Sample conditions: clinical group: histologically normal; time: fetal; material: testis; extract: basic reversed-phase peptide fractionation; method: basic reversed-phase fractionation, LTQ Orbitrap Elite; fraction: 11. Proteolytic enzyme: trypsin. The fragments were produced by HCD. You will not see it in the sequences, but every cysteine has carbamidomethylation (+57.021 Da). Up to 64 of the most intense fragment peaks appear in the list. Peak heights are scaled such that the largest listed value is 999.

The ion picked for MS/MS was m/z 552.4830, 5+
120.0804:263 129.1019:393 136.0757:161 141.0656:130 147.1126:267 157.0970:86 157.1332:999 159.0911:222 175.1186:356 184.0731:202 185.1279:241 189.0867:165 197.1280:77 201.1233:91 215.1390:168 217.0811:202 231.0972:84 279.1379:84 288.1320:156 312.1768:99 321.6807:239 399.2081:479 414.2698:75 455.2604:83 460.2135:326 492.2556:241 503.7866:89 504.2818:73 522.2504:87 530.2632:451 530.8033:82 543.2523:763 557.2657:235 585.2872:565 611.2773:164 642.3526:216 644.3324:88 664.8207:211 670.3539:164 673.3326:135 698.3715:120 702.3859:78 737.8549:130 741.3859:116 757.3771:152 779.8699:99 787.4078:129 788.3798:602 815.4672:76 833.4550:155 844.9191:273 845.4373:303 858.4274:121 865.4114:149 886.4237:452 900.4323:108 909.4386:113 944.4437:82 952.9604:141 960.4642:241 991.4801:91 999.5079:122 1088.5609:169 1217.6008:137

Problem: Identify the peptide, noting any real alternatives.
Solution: AISTRDPLSEITEQEKDFLWSHR (99%)

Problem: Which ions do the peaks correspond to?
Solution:
- 175.1186: y1
- 312.1768: y2
- 399.2081: y3
- 585.2872: y4
- 698.3715: y5
- 845.4373: y6
- 960.4642: y7
- 1088.5609: y8
- 1217.6008: y9
- 673.3326: y10^2
- 737.8549: y11^2
- 788.3798: y12^2
- 844.9191: y13^2
- 909.4386: y14^2
- 952.9604: y15^2
- 185.1279: b2
- 644.3324: b6
- 741.3859: b7
- 664.8207: y10-17^2
- 779.8699: y12-17^2
- 900.4323: y14-18^2
- 944.4437: y15-17^2
- 157.1332: a2
- 189.0867: internal ST
- 197.1280: internal IT-18
- 201.1233: internal IS
- 215.1390: internal IT
- 217.0811: internal SE
- 231.0972: internal TE
- 460.2135: internal STRD
- 504.2818: internal KDFL
- 120.0804: immonium F
- 159.0911: immonium W

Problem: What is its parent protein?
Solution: Phosphatidylinositol 4,5-bisphosphate 3-kinase catalytic subunit alpha isoform (PIK3CA, P42336), residues 533 to 555.